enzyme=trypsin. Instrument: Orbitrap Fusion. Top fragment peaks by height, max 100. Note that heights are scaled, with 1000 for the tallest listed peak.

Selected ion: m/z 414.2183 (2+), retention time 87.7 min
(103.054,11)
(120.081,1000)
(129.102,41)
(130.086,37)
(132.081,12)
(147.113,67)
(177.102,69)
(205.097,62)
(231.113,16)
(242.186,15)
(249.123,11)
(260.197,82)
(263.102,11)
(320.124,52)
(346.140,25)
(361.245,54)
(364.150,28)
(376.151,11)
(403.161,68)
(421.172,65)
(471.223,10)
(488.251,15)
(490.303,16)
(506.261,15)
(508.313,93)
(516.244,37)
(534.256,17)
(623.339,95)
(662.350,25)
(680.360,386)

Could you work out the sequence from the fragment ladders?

A neutral mass of 826.422 Da follows from the precursor at m/z 414.2183 with charge 2+.

y ions: C-terminus first, starting mass water plus a proton (19.018):
y1 147.113: +128.095 = K
y2 260.197: +113.084 = L/I
y3 361.245: +101.048 = T
y4 508.313: +147.068 = F
y5 623.339: +115.026 = D
y6 680.360: +57.021 = G
Beyond the last y ion, up to the whole peptide (MH+): 147.07 = F

b ions, from the N-terminus, starting at a proton (1.007):
b2 205.097: +204.090 = a gap that may be F + G (this step gives no order)
b3 320.124: +115.027 = D

Peptide matched to the spectrum: FGDFTLK, computed mass 826.423 Da. The ladders do not distinguish L from I.

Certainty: 99%
Fragment assignments: 147.113 [y1] | 260.197 [y2] | 361.245 [y3] | 508.313 [y4] | 623.339 [y5] | 680.360 [y6] | 205.097 [b2] | 320.124 [b3] | 129.102 [y1-H2O] | 130.086 [y1-NH3] | 242.186 [y2-H2O] | 490.303 [y4-H2O] | 662.350 [y6-H2O] | 177.102 [a2] | 231.113 [internal FT-H2O] | 249.123 [internal FT] | 263.102 [internal DF] | 346.140 [internal DFT-H2O] | 364.150 [internal DFT] | 421.172 [internal GDFT] | 120.081 [imm F]